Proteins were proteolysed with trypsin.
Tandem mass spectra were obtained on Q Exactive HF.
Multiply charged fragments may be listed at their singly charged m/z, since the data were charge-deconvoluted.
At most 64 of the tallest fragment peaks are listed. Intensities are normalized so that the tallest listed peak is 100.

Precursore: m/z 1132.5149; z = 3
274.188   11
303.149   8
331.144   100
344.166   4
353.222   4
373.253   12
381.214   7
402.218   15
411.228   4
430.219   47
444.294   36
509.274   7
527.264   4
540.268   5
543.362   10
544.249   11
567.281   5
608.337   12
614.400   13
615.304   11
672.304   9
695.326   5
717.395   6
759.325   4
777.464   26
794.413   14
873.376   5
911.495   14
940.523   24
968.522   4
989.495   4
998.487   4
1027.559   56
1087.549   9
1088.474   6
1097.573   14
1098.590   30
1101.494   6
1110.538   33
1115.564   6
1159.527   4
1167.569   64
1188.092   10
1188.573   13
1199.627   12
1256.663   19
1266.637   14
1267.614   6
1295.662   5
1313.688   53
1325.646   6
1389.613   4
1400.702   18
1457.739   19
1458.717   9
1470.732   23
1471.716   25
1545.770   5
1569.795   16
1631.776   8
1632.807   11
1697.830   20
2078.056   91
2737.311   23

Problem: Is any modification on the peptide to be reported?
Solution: Yes, it carries carbamidomethylation on C1, oxidation on M7 and carbamidomethylation on C16.

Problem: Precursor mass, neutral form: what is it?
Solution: 3394.523 Da; that is (m/z − 1.00728) times 3.

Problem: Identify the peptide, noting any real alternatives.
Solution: C[Carbamidomethyl]GLVPVM[Oxidation]AEQSNSQSC[Carbamidomethyl]SSGSGGTASYYAVAVVR
Posterior probability: 0.99

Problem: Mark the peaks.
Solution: 274.188 [y2], 303.149 [a3], 331.144 [b3], 344.166 [internal-PVM[Oxidation]], 373.253 [y3], 402.218 [a4], 430.219 [b4], 444.294 [y4], 527.264 [b5], 543.362 [y5], 614.400 [y6], 672.304 [internal-PVM[Oxidation]AEQ], 777.464 [y7], 940.523 [y8], 1027.559 [y9], 1098.590 [y10], 1101.494 [b10], 1199.627 [y11], 1256.663 [y12], 1295.662 [y13-H2O], 1313.688 [y13], 1389.613 [b13], 1400.702 [y14], 1457.739 [y15]

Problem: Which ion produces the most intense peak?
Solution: The peak at m/z 331.144 is assigned to b3, which represents the first 3 residues (CGL), charge 1+.